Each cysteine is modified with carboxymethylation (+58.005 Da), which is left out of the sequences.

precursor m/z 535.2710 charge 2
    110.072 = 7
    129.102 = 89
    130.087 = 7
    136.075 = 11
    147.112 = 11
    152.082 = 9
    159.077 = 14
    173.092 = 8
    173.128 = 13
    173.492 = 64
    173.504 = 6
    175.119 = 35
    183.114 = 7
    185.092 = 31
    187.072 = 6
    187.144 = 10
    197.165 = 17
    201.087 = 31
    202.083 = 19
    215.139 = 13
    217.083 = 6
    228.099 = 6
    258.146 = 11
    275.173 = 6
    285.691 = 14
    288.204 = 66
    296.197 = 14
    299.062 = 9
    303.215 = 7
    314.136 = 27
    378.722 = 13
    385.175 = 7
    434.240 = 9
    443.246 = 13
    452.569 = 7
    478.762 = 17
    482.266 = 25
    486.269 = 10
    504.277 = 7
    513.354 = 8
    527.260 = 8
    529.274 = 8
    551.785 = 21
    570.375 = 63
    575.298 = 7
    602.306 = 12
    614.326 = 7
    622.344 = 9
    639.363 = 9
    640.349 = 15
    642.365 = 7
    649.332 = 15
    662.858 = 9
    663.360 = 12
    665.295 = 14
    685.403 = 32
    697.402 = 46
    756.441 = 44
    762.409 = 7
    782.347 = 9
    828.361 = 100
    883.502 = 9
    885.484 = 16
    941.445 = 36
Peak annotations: 136.075 imm(Y); 175.119 y1; 288.204 y2; 486.269 y4-H2O; 504.277 y4; 665.295 y5; 782.347 b6; 828.361 y6; 941.445 y7
Match: KIYCTDLR
Confidence: very strong
Competing matches: n/a
PTMs: only the fixed ones | Elemental formula: C46H76N12O15S | Monoisotopic mass: 1068.5274 Da | Mass error: +0.1 ppm | Matched intensity: 24% | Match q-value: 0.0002 | Measured neutral mass: 1068.527 Da | Stretches of unproven order: T5-D6

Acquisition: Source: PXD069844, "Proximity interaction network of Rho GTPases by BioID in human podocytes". Sampled organism(s): Homo sapiens. Recorded for this sample: material: immortalized podocytes, streptavidin pulldown; treatment: BioID bait Rac1; genotype: wild type. Enzyme: trypsin. Which instrument? Orbitrap Fusion.